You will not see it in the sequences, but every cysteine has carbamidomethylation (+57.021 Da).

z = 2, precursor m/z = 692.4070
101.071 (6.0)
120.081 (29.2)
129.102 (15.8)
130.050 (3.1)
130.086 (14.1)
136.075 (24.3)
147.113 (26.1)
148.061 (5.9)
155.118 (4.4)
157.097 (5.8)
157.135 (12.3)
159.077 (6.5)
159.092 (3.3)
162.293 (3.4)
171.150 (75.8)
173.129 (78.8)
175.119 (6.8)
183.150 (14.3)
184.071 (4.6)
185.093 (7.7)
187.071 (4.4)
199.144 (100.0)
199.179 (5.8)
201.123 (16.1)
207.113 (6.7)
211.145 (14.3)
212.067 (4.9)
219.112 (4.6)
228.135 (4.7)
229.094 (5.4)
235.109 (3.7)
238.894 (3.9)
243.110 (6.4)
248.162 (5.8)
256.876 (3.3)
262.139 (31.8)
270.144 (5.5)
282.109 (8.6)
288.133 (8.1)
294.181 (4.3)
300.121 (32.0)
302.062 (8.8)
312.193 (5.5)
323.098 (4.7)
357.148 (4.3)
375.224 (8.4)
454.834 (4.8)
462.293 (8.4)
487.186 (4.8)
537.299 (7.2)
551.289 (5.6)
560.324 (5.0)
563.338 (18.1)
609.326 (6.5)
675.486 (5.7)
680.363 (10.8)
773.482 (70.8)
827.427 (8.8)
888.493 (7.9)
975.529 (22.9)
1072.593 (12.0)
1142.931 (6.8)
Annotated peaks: 129.102 = y1-H2O; 130.086 = y1-NH3; 147.113 = y1; 157.097 = int(PS-CO); 171.150 = a2; 183.150 = int(LP-CO); 185.093 = int(PS); 199.144 = b2; 211.145 = int(LP); 248.162 = y2; 282.109 = int(PSD-H2O); 294.181 = int(PIT-H2O); 300.121 = int(PSD); 312.193 = int(PIT); 462.293 = y4; 563.338 = y5; 773.482 = y7; 888.493 = y8; 975.529 = y9; 1072.593 = y10
Match: VVLPSDPITTLTK [99%]
Calculated monoisotopic mass: 1382.8021 Da
Precursor mass error: -1.9 ppm
Matched intensity: 54%
Backbone bonds with an ion: 9 of 12
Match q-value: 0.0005
Protein: Microtubule-associated protein 4 (Map4, P27546)
Cleavage: one end was not made by the enzyme
Residues whose order the peaks leave open: P7-I8, T10-L11

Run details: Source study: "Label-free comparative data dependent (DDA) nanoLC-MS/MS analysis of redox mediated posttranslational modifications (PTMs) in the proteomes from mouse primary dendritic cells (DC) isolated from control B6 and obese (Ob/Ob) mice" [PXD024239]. Taxonomy: Mus musculus. Peptides were generated by digestion with trypsin. Instrument used: Q Exactive HF.